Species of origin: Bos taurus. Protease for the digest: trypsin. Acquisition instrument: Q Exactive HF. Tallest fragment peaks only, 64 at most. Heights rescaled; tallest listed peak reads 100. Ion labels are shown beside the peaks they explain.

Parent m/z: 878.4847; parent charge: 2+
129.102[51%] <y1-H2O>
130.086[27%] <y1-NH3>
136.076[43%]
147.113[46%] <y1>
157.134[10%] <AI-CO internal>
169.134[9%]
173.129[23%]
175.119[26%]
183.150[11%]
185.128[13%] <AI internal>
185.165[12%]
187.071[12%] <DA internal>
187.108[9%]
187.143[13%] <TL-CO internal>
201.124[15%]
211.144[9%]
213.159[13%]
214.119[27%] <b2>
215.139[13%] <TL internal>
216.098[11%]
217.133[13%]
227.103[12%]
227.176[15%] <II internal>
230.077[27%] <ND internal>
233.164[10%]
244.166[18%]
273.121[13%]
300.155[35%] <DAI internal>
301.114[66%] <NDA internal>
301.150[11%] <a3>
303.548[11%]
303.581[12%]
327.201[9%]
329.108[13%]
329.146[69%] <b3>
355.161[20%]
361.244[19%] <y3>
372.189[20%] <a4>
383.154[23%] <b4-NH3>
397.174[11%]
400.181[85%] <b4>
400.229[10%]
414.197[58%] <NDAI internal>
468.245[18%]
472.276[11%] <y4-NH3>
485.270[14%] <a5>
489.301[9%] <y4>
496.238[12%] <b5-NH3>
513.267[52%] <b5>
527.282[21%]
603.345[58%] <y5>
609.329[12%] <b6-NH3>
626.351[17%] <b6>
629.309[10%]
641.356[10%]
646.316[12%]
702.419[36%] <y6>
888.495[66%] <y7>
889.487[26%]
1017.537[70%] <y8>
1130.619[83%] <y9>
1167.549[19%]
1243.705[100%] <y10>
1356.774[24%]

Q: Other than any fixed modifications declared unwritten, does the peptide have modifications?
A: No, none.

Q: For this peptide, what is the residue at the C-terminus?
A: K = lysine.

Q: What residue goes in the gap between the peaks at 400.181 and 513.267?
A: Taking the difference yields 113.086, in agreement with leucine or isoleucine (L/I), residue mass 113.084.

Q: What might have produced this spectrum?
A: VNDAIIIEWVNQTLK, confident, 99%

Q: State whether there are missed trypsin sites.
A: None.

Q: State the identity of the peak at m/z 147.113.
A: m/z 147.113 is assigned as y1, that is, the last residue (K), charge 1+.

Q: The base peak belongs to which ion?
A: The signal at m/z 1243.705 corresponds to y10, namely the last 10 residues (IIEWVNQTLK), charge 1+.

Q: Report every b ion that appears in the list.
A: b2, b3, b4, b5 and b6.